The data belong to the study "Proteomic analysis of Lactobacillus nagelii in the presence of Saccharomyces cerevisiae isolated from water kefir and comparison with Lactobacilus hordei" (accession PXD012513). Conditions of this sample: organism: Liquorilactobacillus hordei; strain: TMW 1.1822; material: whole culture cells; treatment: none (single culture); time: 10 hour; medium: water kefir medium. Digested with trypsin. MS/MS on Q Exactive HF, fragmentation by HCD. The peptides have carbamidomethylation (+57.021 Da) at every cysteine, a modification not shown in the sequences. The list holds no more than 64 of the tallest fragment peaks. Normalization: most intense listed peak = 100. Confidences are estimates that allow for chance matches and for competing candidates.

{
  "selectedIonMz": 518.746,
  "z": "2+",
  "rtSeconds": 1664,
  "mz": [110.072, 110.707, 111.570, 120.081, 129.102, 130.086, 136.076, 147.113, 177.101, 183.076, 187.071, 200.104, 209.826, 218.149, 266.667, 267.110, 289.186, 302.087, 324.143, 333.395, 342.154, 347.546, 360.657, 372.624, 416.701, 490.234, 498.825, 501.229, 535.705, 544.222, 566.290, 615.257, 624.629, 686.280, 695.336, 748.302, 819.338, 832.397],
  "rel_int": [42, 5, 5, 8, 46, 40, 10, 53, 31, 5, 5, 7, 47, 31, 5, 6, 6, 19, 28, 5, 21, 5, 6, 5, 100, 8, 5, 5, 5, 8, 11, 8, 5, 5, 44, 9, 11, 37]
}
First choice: GFHENYAAK
Assignment confidence: 99%
Calculated mass: 1035.4774 Da | Explained intensity: 77% | Cleavages seen: 7 of 8 | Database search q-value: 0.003 | Source protein: Fructosamine deglycase (BSQ50_11620, A0A3Q8D1D1) | Taxon: Liquorilactobacillus nagelii | Observed mass: 1035.477 Da | Residues the ladder does not order: N5-Y6
Fragment assignments:
147.11: y1+
218.15: y2+
289.19: y3+
566.29: y5+
695.34: y6+
832.40: y7+
416.70: y7++
490.23: y8++
342.15: b3+
748.30: b6+
819.34: b7+
129.10: y1-H2O+
130.09: y1-NH3+
324.14: b3-H2O+
177.10: a2+
267.11: internal HE
110.07: imm H
120.08: imm F
136.08: imm Y